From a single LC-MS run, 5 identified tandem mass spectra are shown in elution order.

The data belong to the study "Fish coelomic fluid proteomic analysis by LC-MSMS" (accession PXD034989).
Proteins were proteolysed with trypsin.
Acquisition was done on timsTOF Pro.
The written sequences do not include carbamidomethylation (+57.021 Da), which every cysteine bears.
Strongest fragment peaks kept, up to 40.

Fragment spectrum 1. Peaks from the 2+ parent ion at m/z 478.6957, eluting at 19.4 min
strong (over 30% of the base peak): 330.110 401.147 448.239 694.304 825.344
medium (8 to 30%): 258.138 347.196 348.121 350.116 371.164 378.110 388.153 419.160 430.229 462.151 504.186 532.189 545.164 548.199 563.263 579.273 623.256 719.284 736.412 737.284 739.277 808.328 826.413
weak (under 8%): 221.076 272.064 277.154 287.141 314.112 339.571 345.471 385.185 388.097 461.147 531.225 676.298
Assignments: 330.110 -> int. DMT-H2O | 347.196 -> y3 | 348.121 -> int. DMT | 350.116 -> a3 | 378.110 -> b3 | 419.160 -> int. DMTA | 430.229 -> y4-H2O | 448.239 -> y4 | 579.273 -> y5 | 676.298 -> y6-H2O | 694.304 -> y6 | 808.328 -> y7-NH3 | 825.344 -> y7
Proposed sequence: MMDMTAEK (almost certain)
Formula: C37H65N9O14S3
Precursor mass error: -4.7 ppm
Bond coverage: 5 of 7

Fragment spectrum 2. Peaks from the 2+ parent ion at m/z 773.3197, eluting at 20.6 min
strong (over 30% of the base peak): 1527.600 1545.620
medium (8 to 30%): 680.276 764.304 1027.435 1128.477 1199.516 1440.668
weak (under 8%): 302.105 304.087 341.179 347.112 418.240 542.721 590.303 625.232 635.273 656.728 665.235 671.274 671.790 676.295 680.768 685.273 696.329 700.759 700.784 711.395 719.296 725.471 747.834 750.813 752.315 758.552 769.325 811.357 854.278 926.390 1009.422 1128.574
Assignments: 347.112 -> b2 | 418.240 -> y3 | 671.274 -> y11-H2O++ | 680.276 -> y11++ | 696.329 -> y5 | 764.304 -> p-H2O++ | 811.357 -> y6 | 926.390 -> y7 | 1009.422 -> y8-H2O | 1027.435 -> y8 | 1128.477 -> y9 | 1199.516 -> y10 | 1545.620 -> p
Proposed sequence: WCATTDDYDRDK (almost certain)
Formula: C64H92N18O25S
Precursor mass error: +3.0 ppm
Bond coverage: 8 of 11
From protein: 72 kDa type IV collagenase (LOC113106043, A0A6P6PP30)

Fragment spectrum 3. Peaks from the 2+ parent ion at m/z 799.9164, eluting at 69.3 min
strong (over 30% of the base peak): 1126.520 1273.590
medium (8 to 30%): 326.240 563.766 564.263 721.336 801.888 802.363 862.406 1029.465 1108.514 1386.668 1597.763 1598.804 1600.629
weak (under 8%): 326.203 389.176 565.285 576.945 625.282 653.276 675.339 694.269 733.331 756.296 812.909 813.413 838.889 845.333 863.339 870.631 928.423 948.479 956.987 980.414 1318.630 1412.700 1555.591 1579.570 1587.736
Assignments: 326.240 -> b3 | 563.766 -> y10++ | 564.263 -> y10++ iso1 | 565.285 -> y5-H2O | 928.423 -> y8 | 1029.465 -> y9 | 1108.514 -> y10-H2O | 1126.520 -> y10 | 1273.590 -> y11 | 1386.668 -> y12
Proposed sequence: VLLFPTETDSSYVK (highly likely)
Formula: C74H115N15O24
Precursor mass error: -3.6 ppm
Bond coverage: 5 of 13
From protein: Pentraxin family member (LOC113092684, A0A6P6NZH9)

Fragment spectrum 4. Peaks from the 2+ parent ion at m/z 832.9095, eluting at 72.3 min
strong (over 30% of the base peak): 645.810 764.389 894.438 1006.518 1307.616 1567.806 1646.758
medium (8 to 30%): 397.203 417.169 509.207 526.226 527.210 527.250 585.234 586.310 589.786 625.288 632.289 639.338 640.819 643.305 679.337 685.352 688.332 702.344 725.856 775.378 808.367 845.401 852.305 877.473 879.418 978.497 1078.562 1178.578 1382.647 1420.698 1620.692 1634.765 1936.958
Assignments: 526.226 -> b5-H2O | 527.210 -> b5-NH3 | 589.786 -> b11++ | 625.288 -> b6-H2O | 643.305 -> b6 | 645.810 -> b12-NH3++ | 702.344 -> b13-NH3++ | 775.378 -> b14++ | 879.418 -> b8 | 978.497 -> b9 | 1178.578 -> b11 | 1307.616 -> b12 | 1420.698 -> b13
Proposed sequence: NDNTVVVHVAEELEP (almost certain)
Formula: C71H113N19O27
Precursor mass error: -0.5 ppm
Bond coverage: 7 of 14
From protein: Integrin beta (LOC113045094, A0A6P6JML0)

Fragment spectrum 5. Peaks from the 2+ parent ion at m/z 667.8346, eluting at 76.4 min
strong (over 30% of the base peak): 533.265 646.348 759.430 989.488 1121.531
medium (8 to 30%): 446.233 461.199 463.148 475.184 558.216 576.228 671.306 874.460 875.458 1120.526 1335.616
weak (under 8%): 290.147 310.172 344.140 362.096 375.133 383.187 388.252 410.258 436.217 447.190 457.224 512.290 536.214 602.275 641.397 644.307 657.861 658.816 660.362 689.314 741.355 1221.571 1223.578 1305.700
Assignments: 290.147 -> y2 | 446.233 -> y4 | 457.224 -> int. DDLL | 461.199 -> b4 | 463.148 -> int. TMDD | 475.184 -> int. MDDL | 533.265 -> y5 | 558.216 -> b5-H2O | 576.228 -> b5 | 646.348 -> y6 | 671.306 -> b6-H2O | 689.314 -> b6 | 759.430 -> y7 | 874.460 -> y8 | 989.488 -> y9 | 1120.526 -> y10 | 1221.571 -> y11
Proposed sequence: LTMDDLLSGVDR (almost certain)
Formula: C55H95N15O21S
Precursor mass error: -0.1 ppm
Bond coverage: 9 of 11